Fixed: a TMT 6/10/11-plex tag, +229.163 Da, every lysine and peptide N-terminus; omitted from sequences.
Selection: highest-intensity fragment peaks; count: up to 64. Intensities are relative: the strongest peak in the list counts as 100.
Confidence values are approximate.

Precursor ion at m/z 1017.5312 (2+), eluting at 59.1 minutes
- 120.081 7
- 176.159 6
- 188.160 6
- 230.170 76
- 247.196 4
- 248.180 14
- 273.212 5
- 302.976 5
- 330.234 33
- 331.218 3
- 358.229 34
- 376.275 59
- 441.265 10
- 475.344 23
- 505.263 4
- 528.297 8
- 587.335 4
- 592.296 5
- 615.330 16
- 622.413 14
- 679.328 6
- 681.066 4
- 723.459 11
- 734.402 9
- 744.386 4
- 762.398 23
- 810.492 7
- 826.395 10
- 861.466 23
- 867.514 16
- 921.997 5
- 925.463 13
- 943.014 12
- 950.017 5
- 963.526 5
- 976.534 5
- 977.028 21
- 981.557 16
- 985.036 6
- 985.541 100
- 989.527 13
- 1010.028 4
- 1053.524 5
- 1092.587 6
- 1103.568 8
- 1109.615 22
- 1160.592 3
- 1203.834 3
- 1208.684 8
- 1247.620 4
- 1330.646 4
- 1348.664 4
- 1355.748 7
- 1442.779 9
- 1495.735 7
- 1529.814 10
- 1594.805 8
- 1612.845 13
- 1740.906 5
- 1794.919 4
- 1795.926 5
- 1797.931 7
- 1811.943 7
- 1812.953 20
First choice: QM[Oxidation]SSFVQNGSTFVK
Reliability: 0.99
Modifications: oxidation on M2; Elemental formula: C84[13C]8H146N20[15N]2O27S; Calculated monoisotopic mass: 2033.0658 Da; Error: -8.8 ppm; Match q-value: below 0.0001; Protein match: Glycogen debranching enzyme (AGL, A8BQB4); Taxon: Equus caballus; Neutral mass: 2033.048 Da; Order taken from the database: none
Fragment matches: 985.541 is precursor-CH4SO^2, 230.170 is whole tag, 376.275 is y1, 358.229 is b1, 330.234 is a1, 475.344 is y2, 861.466 is b6-CH4SO, 762.398 is b5-CH4SO, 1109.615 is y8, 981.557 is y7, 615.330 is b4-CH4SO, 867.514 is y6, 622.413 is y3, 989.527 is b7-CH4SO, 925.463 is b6, 1612.845 is y13-CH4SO, 723.459 is y4, 441.265 is b2-CH4SO, 1529.814 is y12, 826.395 is b5, 1442.779 is y11, 528.297 is b3-CH4SO, 1208.684 is y9, 1594.805 is b13-CH4SO, 1103.568 is b8-CH4SO, 1355.748 is y10, 810.492 is y5, 120.081 is imm. F, 1495.735 is b12-CH4SO, 679.328 is b4, 1092.587 is y8-NH3, 1053.524 is b7, 592.296 is b3, 505.263 is b2, 1247.620 is b10-CH4SO, 1348.664 is b11-CH4SO, 1160.592 is b9-CH4SO

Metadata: The sample derives from Equus caballus. Snap-frozen gluteal muscle in RIPA buffer; FASP trypsin digest; C18 desalting; TMT10 labelling, pooled; OFFGEL fractionation into 12 fractions; EASY-nLC 1200 C18 nano-LC; Q Exactive HF-X, top 20 HCD. Experimental condition: strain: Warmblood; material: gluteus medius muscle; mixed groups: myofibrillar myopathy and control horses in one TMT10 set; extract: RIPA buffer protein extract, tryptic peptides. Protease: trypsin.